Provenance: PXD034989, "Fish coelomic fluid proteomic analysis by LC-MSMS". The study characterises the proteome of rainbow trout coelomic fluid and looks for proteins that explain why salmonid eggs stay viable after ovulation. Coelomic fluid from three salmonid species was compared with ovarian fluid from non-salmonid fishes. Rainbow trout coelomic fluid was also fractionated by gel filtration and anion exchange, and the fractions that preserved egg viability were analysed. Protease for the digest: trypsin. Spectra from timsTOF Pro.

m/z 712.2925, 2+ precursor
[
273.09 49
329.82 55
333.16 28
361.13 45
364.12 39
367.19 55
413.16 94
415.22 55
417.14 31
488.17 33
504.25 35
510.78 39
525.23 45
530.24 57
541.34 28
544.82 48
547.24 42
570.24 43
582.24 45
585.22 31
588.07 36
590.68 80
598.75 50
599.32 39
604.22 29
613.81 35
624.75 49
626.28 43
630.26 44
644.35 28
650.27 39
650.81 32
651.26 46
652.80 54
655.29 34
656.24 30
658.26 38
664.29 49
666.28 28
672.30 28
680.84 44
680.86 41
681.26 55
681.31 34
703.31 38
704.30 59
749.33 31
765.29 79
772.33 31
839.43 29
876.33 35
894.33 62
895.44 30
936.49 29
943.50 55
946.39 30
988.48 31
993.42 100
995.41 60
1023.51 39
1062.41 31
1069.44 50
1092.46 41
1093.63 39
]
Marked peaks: 993.42 [y(8)]; 413.16 [b(4)-H2O]; 894.33 [y(7)]; 530.24 [b(5)]; 664.29 [y(5)]; 876.33 [y(7)-H2O]
Shortlist:
1) DESVVDDYHGC(cam)K | probable, 90%
Mods: carbamidomethylation on C11 | Elemental formula: C58H86N16O24S | Calculated mass: 1422.5722 Da | Precursor error: -1.2 ppm | Share of listed intensity explained: 14% | Observed mass: 1422.570 Da | Residues whose order the peaks leave open: D1-V4, Y8-K12